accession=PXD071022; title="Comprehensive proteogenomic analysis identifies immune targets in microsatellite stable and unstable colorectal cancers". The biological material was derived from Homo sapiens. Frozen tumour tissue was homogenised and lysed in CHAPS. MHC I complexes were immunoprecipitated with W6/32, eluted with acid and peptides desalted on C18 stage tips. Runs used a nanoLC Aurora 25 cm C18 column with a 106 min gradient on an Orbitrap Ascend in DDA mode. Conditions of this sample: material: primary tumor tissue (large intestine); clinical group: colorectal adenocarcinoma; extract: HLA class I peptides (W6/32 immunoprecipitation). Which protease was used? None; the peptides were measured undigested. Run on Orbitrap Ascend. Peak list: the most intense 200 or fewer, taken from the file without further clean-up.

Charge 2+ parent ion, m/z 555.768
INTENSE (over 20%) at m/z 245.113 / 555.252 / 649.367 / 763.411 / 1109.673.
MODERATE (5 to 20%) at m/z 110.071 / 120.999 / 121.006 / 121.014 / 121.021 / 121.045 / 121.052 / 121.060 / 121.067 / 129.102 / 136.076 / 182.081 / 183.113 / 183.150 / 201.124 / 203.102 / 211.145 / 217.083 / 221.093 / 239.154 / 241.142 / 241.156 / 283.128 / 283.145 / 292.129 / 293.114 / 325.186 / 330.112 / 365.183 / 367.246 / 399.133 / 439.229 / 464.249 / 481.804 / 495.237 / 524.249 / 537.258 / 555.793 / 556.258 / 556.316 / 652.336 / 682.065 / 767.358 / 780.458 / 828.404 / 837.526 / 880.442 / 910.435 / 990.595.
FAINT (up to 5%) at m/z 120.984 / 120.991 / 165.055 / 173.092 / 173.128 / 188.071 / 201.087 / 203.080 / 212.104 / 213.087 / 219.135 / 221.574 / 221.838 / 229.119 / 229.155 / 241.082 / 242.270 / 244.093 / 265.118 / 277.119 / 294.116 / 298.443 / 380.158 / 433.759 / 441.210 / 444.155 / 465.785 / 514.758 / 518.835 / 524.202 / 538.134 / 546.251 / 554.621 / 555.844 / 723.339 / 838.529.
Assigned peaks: {"182.08": "y1", "283.13": "y2", "439.23": "y3", "649.37": "y5", "325.19": "y5^2", "763.41": "y6", "910.44": "y7", "201.09": "b2", "828.40": "b7", "265.12": "y2-H2O", "330.11": "b3-H2O", "444.16": "b4-H2O", "173.09": "a2", "367.25": "internal PIR", "136.08": "imm(Y)"}
Putative peptide: EAM[+15.9949]NPIRTY (99%)
Chemical formula: C47H75N13O16S; Calculated monoisotopic mass: 1109.5175 Da; Matched intensity: 24%; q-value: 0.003; Measured neutral mass: 1109.521 Da; Residues whose order the peaks leave open: E1-A2, P5-I6